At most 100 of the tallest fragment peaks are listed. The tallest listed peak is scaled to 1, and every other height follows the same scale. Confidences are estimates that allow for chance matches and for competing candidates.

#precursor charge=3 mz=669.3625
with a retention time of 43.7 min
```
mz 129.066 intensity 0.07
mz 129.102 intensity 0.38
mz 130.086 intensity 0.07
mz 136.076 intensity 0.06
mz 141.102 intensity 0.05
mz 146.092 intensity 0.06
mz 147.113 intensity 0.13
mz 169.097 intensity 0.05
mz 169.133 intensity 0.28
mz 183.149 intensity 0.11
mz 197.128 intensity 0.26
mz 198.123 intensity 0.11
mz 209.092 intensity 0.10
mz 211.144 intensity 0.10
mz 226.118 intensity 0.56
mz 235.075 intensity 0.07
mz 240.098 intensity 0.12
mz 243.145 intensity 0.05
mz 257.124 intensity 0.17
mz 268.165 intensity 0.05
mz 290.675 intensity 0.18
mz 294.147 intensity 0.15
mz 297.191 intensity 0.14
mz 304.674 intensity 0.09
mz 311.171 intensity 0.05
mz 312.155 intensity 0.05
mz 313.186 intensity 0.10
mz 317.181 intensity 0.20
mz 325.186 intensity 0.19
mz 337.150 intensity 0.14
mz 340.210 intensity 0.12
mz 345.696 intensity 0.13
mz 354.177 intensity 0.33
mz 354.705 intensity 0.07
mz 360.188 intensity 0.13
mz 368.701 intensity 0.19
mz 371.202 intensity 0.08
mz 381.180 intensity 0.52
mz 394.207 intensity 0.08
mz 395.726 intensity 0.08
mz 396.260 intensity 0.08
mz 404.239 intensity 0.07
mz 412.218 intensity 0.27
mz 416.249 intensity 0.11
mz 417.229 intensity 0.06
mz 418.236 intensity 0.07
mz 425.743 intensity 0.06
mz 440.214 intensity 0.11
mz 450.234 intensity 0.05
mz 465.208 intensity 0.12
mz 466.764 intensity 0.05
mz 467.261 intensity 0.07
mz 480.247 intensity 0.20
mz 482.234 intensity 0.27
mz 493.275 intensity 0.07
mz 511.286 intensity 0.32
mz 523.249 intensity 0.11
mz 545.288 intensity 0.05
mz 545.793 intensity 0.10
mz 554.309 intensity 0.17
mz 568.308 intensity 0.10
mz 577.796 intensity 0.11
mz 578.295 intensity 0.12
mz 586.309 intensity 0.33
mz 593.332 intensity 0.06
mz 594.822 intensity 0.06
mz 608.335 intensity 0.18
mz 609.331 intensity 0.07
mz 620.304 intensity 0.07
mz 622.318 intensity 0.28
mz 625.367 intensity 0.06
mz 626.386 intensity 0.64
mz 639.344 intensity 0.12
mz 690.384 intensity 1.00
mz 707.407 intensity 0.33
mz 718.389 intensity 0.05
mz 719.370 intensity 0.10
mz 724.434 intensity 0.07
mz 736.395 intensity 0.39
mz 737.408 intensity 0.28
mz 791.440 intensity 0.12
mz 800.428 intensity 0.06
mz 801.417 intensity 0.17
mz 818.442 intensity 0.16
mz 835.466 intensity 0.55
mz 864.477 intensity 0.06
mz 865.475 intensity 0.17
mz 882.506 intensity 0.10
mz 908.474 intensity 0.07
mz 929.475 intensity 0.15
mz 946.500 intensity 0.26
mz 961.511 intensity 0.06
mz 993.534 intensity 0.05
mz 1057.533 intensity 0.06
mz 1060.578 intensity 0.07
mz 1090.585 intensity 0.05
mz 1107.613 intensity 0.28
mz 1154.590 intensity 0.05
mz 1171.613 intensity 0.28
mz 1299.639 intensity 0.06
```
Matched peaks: 147.11 (y1), 294.15 (y2), 381.18 (y3), 480.25 (y4), 593.33 (y5), 690.38 (y6), 345.70 (y6++), 818.44 (y7), 946.50 (y8), 1171.61 (y10), 586.31 (y10++), 197.13 (b2), 268.17 (b3), 396.26 (b4), 511.29 (b5), 608.34 (b6), 304.67 (b6++), 707.41 (b7), 835.47 (b8), 418.24 (b8++), 466.76 (b9++), 1060.58 (b10), 594.82 (b11++), 129.10 (y1-H2O), 130.09 (y1-NH3), 317.18 (y3-CH4SO), 416.25 (y4-CH4SO), 626.39 (y6-CH4SO), 800.43 (y7-H2O), 801.42 (y7-NH3), 882.51 (y8-CH4SO), 929.48 (y8-NH3), 1057.53 (y9-NH3), 1107.61 (y10-CH4SO), 1154.59 (y10-NH3), 554.31 (y10-CH4SO++), 577.80 (y10-NH3++), 493.28 (b5-H2O), 169.13 (a2), 141.10 (internal-PA-CO), 169.10 (internal-PA), 183.15 (internal-PL-CO), 198.12 (internal-QP-CO), 211.14 (internal-PL), 226.12 (internal-QP), 235.08 (internal-SM[Oxidation]), 257.12 (internal-QQ), 297.19 (internal-PAK), 312.16 (internal-DPV), 325.19 (internal-PVQ), 354.18 (internal-QPQ), 412.22 (internal-PAKD), 440.21 (internal-DPVQ), 467.26 (internal-QQPL), 482.23 (internal-QPQQ), 578.30 (y10-NH3++ isotope)
Peptide: VPAKDPVQPQQQPLVSM[Oxidation]K
Certainty: 99%
Mods: oxidation on M17
Elemental formula: C88H148N24O27S
Intensity explained: 71%
Taxon: Marchantia polymorpha
Precursor neutral mass: 2005.066 Da
Order taken from the database: V1-P2

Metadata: The specimen is from Marchantia polymorpha. Digested with trypsin. MS/MS on Orbitrap Exploris 480, fragmentation by HCD.